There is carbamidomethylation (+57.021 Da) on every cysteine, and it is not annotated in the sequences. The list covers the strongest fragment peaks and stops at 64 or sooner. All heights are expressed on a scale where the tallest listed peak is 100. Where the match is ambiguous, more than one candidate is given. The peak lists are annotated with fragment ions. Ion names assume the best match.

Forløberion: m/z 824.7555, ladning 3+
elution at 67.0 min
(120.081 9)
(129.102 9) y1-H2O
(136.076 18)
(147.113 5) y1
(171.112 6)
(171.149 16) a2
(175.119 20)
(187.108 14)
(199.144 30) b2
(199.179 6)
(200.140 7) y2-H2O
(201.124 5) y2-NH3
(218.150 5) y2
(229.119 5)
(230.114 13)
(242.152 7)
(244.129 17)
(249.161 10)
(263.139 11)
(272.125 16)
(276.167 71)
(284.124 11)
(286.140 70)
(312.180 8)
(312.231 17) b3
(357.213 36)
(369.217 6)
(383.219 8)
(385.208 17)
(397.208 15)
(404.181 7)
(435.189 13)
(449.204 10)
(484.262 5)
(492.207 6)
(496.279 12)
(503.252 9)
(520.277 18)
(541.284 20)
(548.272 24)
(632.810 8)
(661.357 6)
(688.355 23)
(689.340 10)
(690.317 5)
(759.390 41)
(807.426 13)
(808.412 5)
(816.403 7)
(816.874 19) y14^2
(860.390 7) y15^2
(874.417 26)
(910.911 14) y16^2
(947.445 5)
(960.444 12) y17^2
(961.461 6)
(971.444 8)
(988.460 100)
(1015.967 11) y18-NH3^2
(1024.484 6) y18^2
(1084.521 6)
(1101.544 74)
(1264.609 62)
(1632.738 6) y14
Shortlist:
1. VVLIQVTSPTSIEEDRDNEEAK (90%)
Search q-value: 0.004 | Neutral mass: 2471.245 Da | Cleavage: one end was not made by the enzyme | Residues the ladder does not order: P9-E20

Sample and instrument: Sample source (organism): Sporothrix sp. EVs lyophilized, bead-lysed in 8 M urea, reduced (DTT), alkylated (iodoacetamide), trypsin-digested, stage-tip desalted; nanoLC C18 90-min gradient on Orbitrap Exploris 480, DDA with HCD. Digestion protease: trypsin. The instrument in this experiment was Orbitrap Exploris 480; ions were fragmented by HCD.